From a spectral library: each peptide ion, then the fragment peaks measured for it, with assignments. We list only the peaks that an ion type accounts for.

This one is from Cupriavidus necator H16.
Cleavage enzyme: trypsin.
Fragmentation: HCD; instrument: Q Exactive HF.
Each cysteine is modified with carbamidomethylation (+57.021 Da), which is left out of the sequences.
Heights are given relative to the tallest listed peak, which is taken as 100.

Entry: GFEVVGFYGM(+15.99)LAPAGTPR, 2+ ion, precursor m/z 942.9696
[
136.076 10 "imm(Y)"
175.119 11 "y1"
177.102 34 "a2"
201.124 7 "int EV-CO"
205.097 51 "b2"
229.118 12 "int EV"
272.172 19 "y2"
277.118 7 "int FE"
334.140 81 "b3"
373.220 4 "y3"
376.187 6 "int FEV"
405.213 15 "a4"
415.197 4 "b4-H2O"
430.241 9 "y4"
433.208 50 "b4"
501.279 9 "y5"
504.281 8 "a5"
532.277 8 "b5"
561.304 4 "a6"
589.299 6 "b6"
598.331 100 "y6"
669.368 37 "y7"
708.372 4 "a7"
736.364 8 "b7"
782.452 19 "y8"
865.488 3 "y9-CH4SO"
922.511 33 "y10-CH4SO"
929.484 13 "y9"
986.510 50 "y10"
1085.576 36 "y11-CH4SO"
1149.573 48 "y11"
1232.643 16 "y12-CH4SO"
1289.666 69 "y13-CH4SO"
1296.641 17 "y12"
1353.663 87 "y13"
1388.736 25 "y14-CH4SO"
1452.731 29 "y14"
]
Reliability: 0.99

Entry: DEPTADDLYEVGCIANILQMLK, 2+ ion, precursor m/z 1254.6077
[
181.097 5 "int PT-H2O"
199.108 6 "int PT"
242.150 4 "int LQ"
245.077 4 "b2"
252.134 7 "int PTA-H2O"
260.197 6 "y2"
270.144 4 "int PTA"
385.172 33 "int PTAD"
391.237 12 "y3"
425.166 5 "b4-H2O"
443.178 3 "b4"
496.203 10 "b5-H2O"
500.198 33 "int PTADD"
502.268 4 "y4-NH3"
514.213 5 "b5"
519.296 16 "y4"
611.230 7 "b6-H2O"
613.283 14 "int PTADDL"
629.242 5 "b6"
632.380 23 "y5"
726.258 7 "b7-H2O"
744.268 7 "b7"
745.466 7 "y6"
829.361 3 "a8"
839.339 8 "b8-H2O"
857.350 15 "b8"
859.509 15 "y7"
930.545 24 "y8"
1002.398 4 "b9-H2O"
1020.407 10 "b9"
1043.629 10 "y9"
1131.445 5 "b10-H2O"
1132.570 6 "y20++"
1149.459 10 "b10"
1203.661 14 "y10"
1243.647 3 "y11-NH3"
1248.525 7 "b11"
1260.681 100 "y11"
1359.751 40 "y12"
1470.782 4 "y13-H2O"
1488.793 41 "y13"
1651.856 40 "y14"
1764.943 10 "y15"
1879.964 9 "y16"
1994.992 9 "y17"
2066.031 3 "y18"
2067.039 4 "y18 13C"
]
Reliability: 0.99